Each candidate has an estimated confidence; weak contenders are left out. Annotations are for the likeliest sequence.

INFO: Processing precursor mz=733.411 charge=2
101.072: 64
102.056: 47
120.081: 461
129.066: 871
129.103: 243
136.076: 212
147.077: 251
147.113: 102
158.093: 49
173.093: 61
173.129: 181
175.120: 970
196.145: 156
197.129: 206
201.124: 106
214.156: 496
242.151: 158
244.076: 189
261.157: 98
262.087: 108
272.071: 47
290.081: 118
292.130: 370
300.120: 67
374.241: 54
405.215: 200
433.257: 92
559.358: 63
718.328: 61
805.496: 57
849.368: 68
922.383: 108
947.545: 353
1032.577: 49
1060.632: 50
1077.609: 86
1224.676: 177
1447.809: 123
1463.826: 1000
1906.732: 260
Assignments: 147.113: y(1) +K | 261.157: y(2) +N | 374.241: y(3) +L | 559.358: y(4) +K[+57.0215] | 805.496: y(6) +FV | 1077.609: y(9) +NGT | 1224.676: y(10) +F | 242.151: b(2) +QI | 129.103: y(1)-H2O | 101.072: a(1) | 214.156: a(2) | 405.215: internal-GTFV | 120.081: F immonium
Top candidate: QIFNGTFVK[+57.0215]LNK, probability 75%
Observed mass: 1464.807 Da

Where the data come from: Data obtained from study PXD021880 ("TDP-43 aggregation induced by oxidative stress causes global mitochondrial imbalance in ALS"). Species sampled: Mus musculus. The digestion used trypsin. Spectrometer: Q Exactive HF. Multiply charged fragments may be listed at their singly charged m/z, since the data were charge-deconvoluted.